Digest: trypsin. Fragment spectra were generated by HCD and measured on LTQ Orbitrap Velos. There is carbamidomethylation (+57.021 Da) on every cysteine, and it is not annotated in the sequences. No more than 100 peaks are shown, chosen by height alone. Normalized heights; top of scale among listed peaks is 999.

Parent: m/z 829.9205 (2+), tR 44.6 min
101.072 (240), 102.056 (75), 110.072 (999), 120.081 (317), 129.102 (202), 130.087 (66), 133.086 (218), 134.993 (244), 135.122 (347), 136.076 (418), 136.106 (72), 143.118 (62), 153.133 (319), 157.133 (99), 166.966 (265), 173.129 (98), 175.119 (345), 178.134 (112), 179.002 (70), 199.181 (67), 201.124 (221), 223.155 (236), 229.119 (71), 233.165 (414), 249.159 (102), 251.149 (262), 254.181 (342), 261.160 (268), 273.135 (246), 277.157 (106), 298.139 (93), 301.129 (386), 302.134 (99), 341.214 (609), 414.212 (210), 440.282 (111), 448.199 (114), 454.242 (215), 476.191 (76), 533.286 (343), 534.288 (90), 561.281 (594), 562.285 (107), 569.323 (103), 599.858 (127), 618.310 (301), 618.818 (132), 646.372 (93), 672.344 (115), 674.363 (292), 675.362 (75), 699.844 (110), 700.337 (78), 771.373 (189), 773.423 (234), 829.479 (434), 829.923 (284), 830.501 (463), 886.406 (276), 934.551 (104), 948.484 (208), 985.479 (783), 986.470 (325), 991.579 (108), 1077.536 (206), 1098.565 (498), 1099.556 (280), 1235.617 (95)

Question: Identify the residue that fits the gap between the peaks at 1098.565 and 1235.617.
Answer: Between the peaks lies a gap of 137.052, matching histidine (H), for which the residue mass is 137.059.

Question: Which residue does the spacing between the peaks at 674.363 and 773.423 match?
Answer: The gap comes to 99.060. The residue that fits is valine (V), residue mass 99.068.

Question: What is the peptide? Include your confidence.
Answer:
1. LFYHIVDSDEVSTK[+6.0201], probability 99%

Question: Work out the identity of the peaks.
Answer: 102.06 (imm. E), 110.07 (imm. H), 120.08 (imm. F), 135.12 (y1-H2O), 136.08 (imm. Y), 136.11 (y1-NH3), 153.13 (y1), 201.12 (EV-CO internal), 223.16 (HI-CO internal), 229.12 (EV internal), 233.17 (a2), 251.15 (HI internal), 254.18 (y2), 261.16 (b2), 273.14 (YH-CO internal), 301.13 (YH internal), 302.13 (VDS internal), 341.21 (y3), 414.21 (YHI internal), 440.28 (y4), 448.20 (FYH internal), 533.29 (a4), 534.29 (a4 13C), 561.28 (b4), 562.29 (b4 13C), 569.32 (y5), 618.31 (y11++), 618.82 (y11++ 13C), 646.37 (a5), 674.36 (b5), 675.36 (b5 13C), 699.84 (y12++), 771.37 (y7), 773.42 (b6), 829.92 (precursor++), 886.41 (y8), 985.48 (y9), 1098.57 (y10), 1235.62 (y11)

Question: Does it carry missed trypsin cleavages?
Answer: Missed sites: 0.

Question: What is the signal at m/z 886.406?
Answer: The peak at m/z 886.406 comes from y8, that is, the last 8 residues (DSDEVSTK), charge 1+.